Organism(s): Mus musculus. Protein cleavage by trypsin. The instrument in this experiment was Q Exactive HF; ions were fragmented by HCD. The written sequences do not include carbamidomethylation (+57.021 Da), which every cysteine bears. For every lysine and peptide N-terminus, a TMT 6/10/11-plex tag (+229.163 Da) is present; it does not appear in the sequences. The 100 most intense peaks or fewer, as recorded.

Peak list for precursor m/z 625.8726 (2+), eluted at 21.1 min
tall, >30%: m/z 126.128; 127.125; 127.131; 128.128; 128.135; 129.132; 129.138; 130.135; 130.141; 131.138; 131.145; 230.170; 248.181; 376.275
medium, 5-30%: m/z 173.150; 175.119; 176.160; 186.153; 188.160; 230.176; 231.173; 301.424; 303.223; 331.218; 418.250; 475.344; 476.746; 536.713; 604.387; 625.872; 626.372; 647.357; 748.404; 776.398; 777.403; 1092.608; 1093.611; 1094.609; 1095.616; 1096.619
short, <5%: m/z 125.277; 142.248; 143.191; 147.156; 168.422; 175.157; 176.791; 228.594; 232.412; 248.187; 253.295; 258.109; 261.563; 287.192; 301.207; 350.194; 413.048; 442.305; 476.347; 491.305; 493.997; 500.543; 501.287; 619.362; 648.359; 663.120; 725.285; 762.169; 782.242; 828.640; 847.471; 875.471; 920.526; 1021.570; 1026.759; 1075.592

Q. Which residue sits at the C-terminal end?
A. Lysine, i.e. K.

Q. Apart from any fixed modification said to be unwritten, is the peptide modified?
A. No reportable modification.

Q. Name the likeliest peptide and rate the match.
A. TSTQEVK
How sure: 0.95
Lower-ranked matches: none

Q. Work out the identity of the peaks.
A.
126.128,tag reporter
127.125,tag reporter
127.131,tag reporter
128.128,tag reporter
128.135,tag reporter
129.132,tag reporter
129.138,tag reporter
130.135,tag reporter
130.141,tag reporter
131.138,tag reporter
131.145,tag reporter
230.170,cleaved tag
231.173,cleaved tag 13C
303.223,a1
331.218,b1
376.275,y1
418.250,b2
475.344,y2
476.347,y2 13C
491.305,a3
501.287,b3-H2O
604.387,y3
619.362,a4
625.872,p++
626.372,p++ 13C
647.357,b4
648.359,b4 13C
748.404,a5
776.398,b5
777.403,b5 13C
847.471,a6
875.471,b6
920.526,y6

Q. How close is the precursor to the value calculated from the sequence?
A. Error +1.8 ppm vs. calculated m/z 625.8715.

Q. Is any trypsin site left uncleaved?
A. Count: 0.

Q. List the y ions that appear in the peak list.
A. y1, y2, y3 and y6.

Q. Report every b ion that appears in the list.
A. b1, b2, b4, b5 and b6.